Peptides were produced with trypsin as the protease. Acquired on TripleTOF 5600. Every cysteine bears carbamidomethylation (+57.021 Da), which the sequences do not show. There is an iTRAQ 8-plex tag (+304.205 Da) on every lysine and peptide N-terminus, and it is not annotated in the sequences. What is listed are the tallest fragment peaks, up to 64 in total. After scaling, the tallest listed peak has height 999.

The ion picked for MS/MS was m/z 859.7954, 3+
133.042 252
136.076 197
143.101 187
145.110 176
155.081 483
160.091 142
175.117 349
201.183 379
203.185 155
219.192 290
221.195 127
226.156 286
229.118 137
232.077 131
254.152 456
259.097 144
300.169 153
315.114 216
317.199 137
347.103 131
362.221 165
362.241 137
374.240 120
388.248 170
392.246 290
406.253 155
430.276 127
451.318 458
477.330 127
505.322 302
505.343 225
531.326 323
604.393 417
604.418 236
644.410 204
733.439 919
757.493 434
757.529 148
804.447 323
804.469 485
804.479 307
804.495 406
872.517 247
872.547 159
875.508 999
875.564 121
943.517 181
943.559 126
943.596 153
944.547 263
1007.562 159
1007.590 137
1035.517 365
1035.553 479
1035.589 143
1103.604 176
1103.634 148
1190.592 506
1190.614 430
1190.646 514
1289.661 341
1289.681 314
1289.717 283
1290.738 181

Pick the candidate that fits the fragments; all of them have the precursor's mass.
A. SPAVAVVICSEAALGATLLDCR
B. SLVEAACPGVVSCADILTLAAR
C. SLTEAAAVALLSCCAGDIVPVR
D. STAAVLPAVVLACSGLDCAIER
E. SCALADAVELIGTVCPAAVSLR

Answer: B
The b and y ions that match come to 3 for A, 18 for B, 3 for C, 2 for D and 2 for E.

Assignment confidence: near certain
Annotation: 175.117: y1 | 317.199: y3 | 430.276: y4 | 531.326: y5 | 644.410: y6 | 757.493: y7 | 872.517: y8 | 943.559: y9 | 1103.604: y10 | 1190.614: y11 | 1289.681: y12 | 392.246: b1 | 505.322: b2 | 604.393: b3 | 733.439: b4 | 804.479: b5 | 875.508: b6 | 1035.553: b7 | 300.169: y3-NH3 | 477.330: a2 | 254.152: internal-PGV | 315.114: internal-CPG | 347.103: internal-CAD | 133.042: immonium C(cam)